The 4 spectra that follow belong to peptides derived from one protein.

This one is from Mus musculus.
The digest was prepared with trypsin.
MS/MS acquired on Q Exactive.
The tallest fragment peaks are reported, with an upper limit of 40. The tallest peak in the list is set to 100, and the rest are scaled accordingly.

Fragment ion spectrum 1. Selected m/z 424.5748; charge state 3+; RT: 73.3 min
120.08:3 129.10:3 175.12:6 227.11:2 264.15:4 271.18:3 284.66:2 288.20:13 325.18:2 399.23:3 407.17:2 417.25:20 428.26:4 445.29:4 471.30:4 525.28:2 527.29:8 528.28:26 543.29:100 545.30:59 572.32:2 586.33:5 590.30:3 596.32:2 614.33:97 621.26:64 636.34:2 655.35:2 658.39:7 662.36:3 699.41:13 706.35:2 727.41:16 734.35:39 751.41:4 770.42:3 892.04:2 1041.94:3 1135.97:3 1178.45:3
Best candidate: SRLADALQELR
Probability: 99%
Peak identities:
175.12 → y1
227.11 → b2-NH3
264.15 → y4-H2O(2+)
271.18 → y2-NH3
288.20 → y2
399.23 → y3-H2O
417.25 → y3
428.26 → b4
525.28 → b5-H2O
527.29 → y4-H2O
528.28 → y4-NH3
543.29 → b5
545.30 → y4
586.33 → a6
596.32 → b6-H2O
614.33 → b6
658.39 → y5
699.41 → a7
727.41 → b7

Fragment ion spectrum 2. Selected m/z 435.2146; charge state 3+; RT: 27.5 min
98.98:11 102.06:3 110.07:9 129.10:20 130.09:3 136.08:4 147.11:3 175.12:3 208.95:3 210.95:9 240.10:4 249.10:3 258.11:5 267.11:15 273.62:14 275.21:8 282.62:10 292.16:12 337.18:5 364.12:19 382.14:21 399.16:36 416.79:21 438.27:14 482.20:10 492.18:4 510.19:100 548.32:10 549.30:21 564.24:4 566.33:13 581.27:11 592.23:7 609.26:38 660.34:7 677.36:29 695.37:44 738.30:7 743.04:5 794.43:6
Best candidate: HEDQVEQYKK
Probability: 99%
Peak identities:
102.06 → imm. E
110.07 → imm. H
129.10 → y1-H2O
130.09 → y1-NH3
136.08 → imm. Y
147.11 → y1
240.10 → int. EQ-H2O
249.10 → b2-H2O
258.11 → int. EQ
267.11 → b2
275.21 → y2
292.16 → int. YK
364.12 → b3-H2O
382.14 → b3
438.27 → y3
482.20 → a4
492.18 → b4-H2O
510.19 → b4
548.32 → y4-H2O
549.30 → y4-NH3
566.33 → y4
581.27 → a5
592.23 → b5-NH3
609.26 → b5
677.36 → y5-H2O
695.37 → y5
794.43 → y6

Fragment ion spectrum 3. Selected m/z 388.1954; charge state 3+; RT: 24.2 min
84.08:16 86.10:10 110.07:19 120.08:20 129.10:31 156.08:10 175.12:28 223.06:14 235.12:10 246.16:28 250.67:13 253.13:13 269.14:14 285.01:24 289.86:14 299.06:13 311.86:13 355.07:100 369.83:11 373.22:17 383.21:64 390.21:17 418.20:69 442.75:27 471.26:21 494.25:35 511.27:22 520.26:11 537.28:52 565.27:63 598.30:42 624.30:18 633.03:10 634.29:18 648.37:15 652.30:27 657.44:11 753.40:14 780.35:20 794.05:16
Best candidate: SRSSFSQHAR
Probability: 99%
Peak identities:
110.07 → imm. H
120.08 → imm. F
175.12 → y1
246.16 → y2
383.21 → y3
390.21 → a4
418.20 → b4
494.25 → y4-NH3
511.27 → y4
537.28 → a5
565.27 → b5
598.30 → y5
624.30 → a6
634.29 → b6-H2O
652.30 → b6
780.35 → b7

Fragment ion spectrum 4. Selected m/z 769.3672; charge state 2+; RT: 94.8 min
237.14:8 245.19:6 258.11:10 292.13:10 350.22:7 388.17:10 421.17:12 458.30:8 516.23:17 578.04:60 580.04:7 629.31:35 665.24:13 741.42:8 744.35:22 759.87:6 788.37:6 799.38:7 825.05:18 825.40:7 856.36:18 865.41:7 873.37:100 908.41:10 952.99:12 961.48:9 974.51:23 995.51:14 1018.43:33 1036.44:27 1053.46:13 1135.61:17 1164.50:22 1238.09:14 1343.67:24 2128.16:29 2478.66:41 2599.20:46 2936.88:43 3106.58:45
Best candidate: MQQQLDEYQELL
Probability: 99%
Peak identities:
245.19 → y2
388.17 → b3
421.17 → int. EYQ
516.23 → b4
629.31 → b5
744.35 → b6
856.36 → b7-NH3
873.37 → b7
1018.43 → b8-H2O
1036.44 → b8
1164.50 → b9

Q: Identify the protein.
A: Prelamin-A/C (Lmna, P48678).

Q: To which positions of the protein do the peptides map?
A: SRLADALQELR (239-249), HEDQVEQYKK (252-261), MQQQLDEYQELL (352-363), SRSSFSQHAR (426-435).

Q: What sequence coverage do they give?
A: 6% of the sequence (43 out of 665 residues).